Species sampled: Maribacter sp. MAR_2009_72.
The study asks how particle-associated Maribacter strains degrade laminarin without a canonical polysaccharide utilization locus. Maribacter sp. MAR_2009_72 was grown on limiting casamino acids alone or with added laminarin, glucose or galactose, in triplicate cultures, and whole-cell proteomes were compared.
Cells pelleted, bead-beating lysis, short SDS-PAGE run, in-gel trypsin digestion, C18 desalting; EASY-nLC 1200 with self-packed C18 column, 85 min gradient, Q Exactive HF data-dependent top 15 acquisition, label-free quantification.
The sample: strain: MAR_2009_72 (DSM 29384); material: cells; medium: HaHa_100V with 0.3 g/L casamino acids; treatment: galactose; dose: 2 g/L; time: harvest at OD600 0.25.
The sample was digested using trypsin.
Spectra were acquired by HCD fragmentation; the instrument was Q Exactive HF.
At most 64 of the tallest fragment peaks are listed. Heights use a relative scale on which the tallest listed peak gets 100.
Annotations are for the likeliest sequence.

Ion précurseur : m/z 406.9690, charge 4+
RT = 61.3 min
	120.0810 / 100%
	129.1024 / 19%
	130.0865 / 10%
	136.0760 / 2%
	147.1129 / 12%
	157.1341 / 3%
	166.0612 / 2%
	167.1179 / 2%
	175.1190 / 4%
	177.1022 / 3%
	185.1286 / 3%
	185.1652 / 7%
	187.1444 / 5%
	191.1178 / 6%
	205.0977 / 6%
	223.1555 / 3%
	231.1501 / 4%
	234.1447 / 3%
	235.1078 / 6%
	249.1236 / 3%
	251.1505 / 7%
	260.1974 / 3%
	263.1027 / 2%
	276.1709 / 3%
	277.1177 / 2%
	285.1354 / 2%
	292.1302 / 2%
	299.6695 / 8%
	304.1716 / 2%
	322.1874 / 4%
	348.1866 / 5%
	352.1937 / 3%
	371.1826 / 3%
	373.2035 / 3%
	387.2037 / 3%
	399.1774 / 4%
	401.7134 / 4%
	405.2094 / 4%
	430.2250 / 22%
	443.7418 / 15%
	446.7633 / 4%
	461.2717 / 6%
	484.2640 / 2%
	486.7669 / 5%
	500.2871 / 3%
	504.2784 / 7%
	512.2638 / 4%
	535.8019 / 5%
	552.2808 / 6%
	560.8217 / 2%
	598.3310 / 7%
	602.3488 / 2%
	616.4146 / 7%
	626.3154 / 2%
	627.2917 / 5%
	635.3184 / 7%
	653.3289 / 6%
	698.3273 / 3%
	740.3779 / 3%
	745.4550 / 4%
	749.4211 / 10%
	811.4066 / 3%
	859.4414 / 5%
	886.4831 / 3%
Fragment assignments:
147.1129: y1
234.1447: y2
348.1866: y3
461.2717: y4
598.3310: y5
299.6695: y5^2+
373.2035: y6^2+
401.7134: y7^2+
859.4414: y8
430.2250: y8^2+
486.7669: y9^2+
276.1709: b2
405.2094: b3
552.2808: b4
653.3289: b5
129.1024: y1-18
130.0865: y1-17
387.2037: b3-18
635.3184: b5-18
177.1022: int(GF-28)
205.0977: int(GF)
223.1555: int(HL-28)
249.1236: int(FT)
251.1505: int(HL)
277.1177: int(FE)
285.1354: int(FH)
399.1774: int(GGFH)
512.2638: int(FHLN)
120.0810: Imm-F
ID: KFEFTIGGFHLNSK (firm)
Modifications: none | Molecular formula: C77H113N19O20 | Monoisotopic mass: 1623.8409 Da | Precursor mass error: +3.7 ppm | Explained intensity: 65% | From protein: DNA-binding response regulator, OmpR family, contains REC and winged-helix (WHTH) domain (SAMN05192540_3334, A0A1H4T1C9) | Position in protein: 134-147 | Neutral mass: 1623.847 Da | Residues whose order the peaks leave open: K1-F2